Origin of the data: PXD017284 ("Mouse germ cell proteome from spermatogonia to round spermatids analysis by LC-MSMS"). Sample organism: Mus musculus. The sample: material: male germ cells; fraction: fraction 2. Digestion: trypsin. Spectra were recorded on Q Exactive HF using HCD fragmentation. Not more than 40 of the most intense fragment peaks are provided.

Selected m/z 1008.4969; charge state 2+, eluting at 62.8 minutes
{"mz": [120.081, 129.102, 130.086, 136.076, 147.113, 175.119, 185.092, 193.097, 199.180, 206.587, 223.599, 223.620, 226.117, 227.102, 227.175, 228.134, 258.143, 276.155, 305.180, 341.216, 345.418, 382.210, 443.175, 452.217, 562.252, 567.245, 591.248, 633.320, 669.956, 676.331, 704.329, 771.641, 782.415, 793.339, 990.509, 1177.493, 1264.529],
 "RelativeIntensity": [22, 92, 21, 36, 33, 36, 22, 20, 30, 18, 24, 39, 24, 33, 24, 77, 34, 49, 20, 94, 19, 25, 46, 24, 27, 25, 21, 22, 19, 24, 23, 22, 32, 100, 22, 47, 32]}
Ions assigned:
| m/z | ion |
|---|---|
| 129.102 | y1-H2O |
| 130.086 | y1-NH3 |
| 147.113 | y1 |
| 199.180 | a2 |
| 227.175 | b2 |
| 341.216 | b3 |
| 443.175 | int(SEPE) |
| 452.217 | y4 |
| 567.245 | y5 |
| 793.339 | y7 |
| 1177.493 | y11 |
| 1264.529 | y12 |
Peptide call: IINLNLASPASEPEN(deam)SSMK (probable)
Elemental formula: C85H142N22O32S | Precursor error: -4.4 ppm | Explained intensity: 44% | Bonds covered: 8 of 18 | Source protein: MORC family CW-type zinc finger protein 3 (Morc3, F7BJB9) | Protein positions: 527-545 | Measured neutral mass: 2014.979 Da | Stretches of unproven order: L4-A7, P9-E12, P13-E14, S16-M18